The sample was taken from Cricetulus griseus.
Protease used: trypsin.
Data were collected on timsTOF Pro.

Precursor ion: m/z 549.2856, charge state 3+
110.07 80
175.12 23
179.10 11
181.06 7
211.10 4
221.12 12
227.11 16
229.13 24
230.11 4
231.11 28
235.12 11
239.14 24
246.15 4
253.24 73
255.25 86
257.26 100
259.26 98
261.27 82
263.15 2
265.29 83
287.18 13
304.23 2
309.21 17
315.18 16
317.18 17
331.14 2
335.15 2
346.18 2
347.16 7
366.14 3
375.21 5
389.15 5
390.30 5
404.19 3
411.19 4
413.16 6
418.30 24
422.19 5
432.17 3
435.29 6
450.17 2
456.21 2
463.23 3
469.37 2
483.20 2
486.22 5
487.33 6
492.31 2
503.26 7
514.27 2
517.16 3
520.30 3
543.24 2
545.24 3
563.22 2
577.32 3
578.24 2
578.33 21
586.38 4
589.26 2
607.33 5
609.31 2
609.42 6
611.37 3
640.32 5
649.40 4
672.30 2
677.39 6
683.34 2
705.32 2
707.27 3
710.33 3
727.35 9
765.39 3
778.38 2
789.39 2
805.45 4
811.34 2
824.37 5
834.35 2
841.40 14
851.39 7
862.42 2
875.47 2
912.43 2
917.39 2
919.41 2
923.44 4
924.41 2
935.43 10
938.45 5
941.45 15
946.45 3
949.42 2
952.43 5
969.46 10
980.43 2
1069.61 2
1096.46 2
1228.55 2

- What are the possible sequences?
  (tmtpro)-LC(cam)VQNSHQEAR - 0.99

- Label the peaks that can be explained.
  immonium H (110.07), y(3)-18(2+) (179.10), y(2)-17 (229.13), y(2) (246.15), y(3) (375.21), a(1) (390.30), b(1) (418.30), y(4)-17 (486.22), y(4) (503.26), b(2) (578.33), y(5) (640.32), a(3) (649.40), b(3) (677.39), y(6)-17 (710.33), y(6) (727.35), b(4) (805.45), y(7)-17 (824.37), y(7) (841.40), y(8)-17 (952.43), y(8) (969.46), y(10) (1228.55)

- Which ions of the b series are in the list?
  b1, b2, b3 and b4.

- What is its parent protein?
  Cleavage stimulation factor subunit 2 tau variant (Cstf2t, A0A9J7JJ37), residues 149 to 159 (not unique: other genes encoding it, 2).

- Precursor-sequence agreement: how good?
  Computed m/z 549.2848, giving +1.4 ppm error.

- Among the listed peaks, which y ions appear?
  y2, y3, y4, y5, y6, y7, y8 and y10.